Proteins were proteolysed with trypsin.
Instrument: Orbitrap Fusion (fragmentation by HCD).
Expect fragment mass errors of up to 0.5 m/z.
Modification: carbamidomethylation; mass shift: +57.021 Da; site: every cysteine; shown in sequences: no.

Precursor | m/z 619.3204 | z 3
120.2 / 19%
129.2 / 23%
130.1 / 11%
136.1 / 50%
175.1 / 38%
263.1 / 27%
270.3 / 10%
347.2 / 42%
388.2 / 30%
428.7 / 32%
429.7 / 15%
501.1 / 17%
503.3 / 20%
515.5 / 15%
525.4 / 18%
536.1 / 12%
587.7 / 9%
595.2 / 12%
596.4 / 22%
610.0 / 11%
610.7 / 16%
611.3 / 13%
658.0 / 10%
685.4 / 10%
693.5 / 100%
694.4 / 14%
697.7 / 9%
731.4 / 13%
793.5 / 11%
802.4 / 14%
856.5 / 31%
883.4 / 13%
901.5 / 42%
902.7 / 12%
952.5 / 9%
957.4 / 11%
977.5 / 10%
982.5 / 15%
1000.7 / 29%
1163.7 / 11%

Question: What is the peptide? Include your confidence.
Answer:
1) [Gln->pyro-Glu]-QGFKTGEAVVYPAHGVGR (prob. 99%)

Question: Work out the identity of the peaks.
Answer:
y1	175.1
y4	388.2
y5	525.4
y6	596.4
y7	693.5
y7 2+	347.2
y8	856.5
y8 2+	428.7
b7	731.4
b8	802.4
b9	901.5
b10	1000.7
b10 2+	501.1
b11	1163.7
Imm-F	120.2
Imm-Y	136.1
y7 iso1	694.4
b9 iso1	902.7

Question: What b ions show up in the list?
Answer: b7, b8, b9, b10 and b11.

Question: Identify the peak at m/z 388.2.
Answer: m/z 388.2 is labelled y4, which refers to the last 4 residues (GVGR), charge 1+.

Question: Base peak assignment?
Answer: The peak at m/z 693.5 is y7: the last 7 residues (PAHGVGR), charge 1+.

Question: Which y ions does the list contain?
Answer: y1, y4, y5, y6, y7 and y8.